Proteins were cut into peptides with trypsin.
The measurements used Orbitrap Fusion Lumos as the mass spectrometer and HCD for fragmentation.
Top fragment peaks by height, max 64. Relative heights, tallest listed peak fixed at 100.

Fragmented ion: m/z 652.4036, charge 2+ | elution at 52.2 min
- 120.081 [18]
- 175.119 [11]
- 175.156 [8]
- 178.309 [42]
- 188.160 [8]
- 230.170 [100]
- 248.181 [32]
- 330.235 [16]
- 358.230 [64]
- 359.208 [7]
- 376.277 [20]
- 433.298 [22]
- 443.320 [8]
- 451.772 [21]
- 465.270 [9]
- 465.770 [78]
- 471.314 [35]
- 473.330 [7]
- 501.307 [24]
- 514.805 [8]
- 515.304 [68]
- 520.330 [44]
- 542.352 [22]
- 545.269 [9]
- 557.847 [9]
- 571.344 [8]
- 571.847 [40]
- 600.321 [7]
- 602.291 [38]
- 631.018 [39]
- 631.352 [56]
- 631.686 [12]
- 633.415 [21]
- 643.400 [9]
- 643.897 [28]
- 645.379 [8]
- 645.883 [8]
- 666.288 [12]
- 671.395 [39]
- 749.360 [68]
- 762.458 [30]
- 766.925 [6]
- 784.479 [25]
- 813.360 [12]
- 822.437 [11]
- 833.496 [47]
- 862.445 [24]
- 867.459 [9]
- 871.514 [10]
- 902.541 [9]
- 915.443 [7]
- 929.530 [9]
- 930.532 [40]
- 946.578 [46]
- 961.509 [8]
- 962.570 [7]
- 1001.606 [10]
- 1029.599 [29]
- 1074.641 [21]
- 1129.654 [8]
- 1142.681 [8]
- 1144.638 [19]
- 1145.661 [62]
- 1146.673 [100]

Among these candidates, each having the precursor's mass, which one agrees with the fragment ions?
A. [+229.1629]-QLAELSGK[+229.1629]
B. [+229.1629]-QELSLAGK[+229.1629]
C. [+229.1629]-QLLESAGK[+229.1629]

A: [+229.1629]-QLAELSGK[+229.1629]. Matches (b and y ions) = 13 for A, 5 for B and 7 for C.

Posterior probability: 99%
Interpreted peaks: 230.170 tag ion, 358.230 b1, 833.496 y6, 946.578 y7, 520.330 y3, 671.395 b4, 471.314 b2, 762.458 y5, 643.897 parent-NH3^2+, 784.479 b5, 433.298 y2, 542.352 b3, 633.415 y4, 376.277 y1, 330.235 a1, 871.514 b6, 643.400 parent-H2O^2+, 443.320 a2